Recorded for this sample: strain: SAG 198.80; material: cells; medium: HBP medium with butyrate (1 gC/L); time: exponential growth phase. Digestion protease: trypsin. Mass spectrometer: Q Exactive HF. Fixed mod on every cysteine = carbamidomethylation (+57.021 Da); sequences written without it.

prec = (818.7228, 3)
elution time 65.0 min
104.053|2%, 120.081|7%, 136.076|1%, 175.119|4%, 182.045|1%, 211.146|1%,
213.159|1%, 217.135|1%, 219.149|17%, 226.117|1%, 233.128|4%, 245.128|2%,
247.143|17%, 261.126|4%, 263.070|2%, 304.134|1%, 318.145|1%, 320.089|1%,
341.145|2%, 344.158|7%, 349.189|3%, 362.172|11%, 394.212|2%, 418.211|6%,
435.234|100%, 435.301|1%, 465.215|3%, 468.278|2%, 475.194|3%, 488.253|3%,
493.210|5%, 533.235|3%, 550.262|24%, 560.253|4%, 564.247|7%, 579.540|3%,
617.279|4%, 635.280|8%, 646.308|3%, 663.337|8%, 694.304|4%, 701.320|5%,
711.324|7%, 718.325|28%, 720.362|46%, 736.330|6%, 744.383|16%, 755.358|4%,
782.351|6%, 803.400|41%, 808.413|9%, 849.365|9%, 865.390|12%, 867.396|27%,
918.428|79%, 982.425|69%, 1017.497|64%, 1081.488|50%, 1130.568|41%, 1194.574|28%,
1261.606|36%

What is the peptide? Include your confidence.
VFFPYTMAATMLVDM(ox)GIDPYR
Confidence in the match: firm, 99%
Could also be: none close

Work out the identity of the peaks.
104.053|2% immonium M, 120.081|7% immonium F, 136.076|1% immonium Y, 175.119|4% y1, 182.045|1% unassigned, 211.146|1% unassigned,
213.159|1% int. LV, 217.135|1% unassigned, 219.149|17% a2, 226.117|1% unassigned, 233.128|4% unassigned, 245.128|2% int. FP,
247.143|17% b2, 261.126|4% unassigned, 263.070|2% int. DM(ox), 304.134|1% int. TMA, 318.145|1% int. M(ox)GI, 320.089|1% int. DM(ox)G,
341.145|2% unassigned, 344.158|7% unassigned, 349.189|3% unassigned, 362.172|11% unassigned, 394.212|2% b3, 418.211|6% y3-NH3,
435.234|100% y3, 435.301|1% unassigned, 465.215|3% unassigned, 468.278|2% unassigned, 475.194|3% unassigned, 488.253|3% unassigned,
493.210|5% int. PYTM, 533.235|3% y4-NH3, 550.262|24% y4, 560.253|4% unassigned, 564.247|7% int. PYTMA, 579.540|3% unassigned,
617.279|4% unassigned, 635.280|8% int. PYTMAA, 646.308|3% y5-NH3, 663.337|8% y5, 694.304|4% unassigned, 701.320|5% unassigned,
711.324|7% unassigned, 718.325|28% unassigned, 720.362|46% y6, 736.330|6% unassigned, 744.383|16% unassigned, 755.358|4% unassigned,
782.351|6% unassigned, 803.400|41% y7-CH4SO, 808.413|9% unassigned, 849.365|9% unassigned, 865.390|12% unassigned, 867.396|27% y7,
918.428|79% y8-CH4SO, 982.425|69% y8, 1017.497|64% y9-CH4SO, 1081.488|50% y9, 1130.568|41% unassigned, 1194.574|28% y10,
1261.606|36% unassigned

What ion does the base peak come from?
Ion: y3. m/z: 435.234. Corresponds to the last 3 residues (PYR), charge 1+.

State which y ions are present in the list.
y1, y3, y4, y5, y6, y7, y8, y9 and y10.

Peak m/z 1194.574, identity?
m/z 1194.574 is assigned as y10, that is, the last 10 residues (LVDMGIDPYR), charge 1+.

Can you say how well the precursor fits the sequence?
Theoretical m/z 818.7229; mass error -0.2 ppm.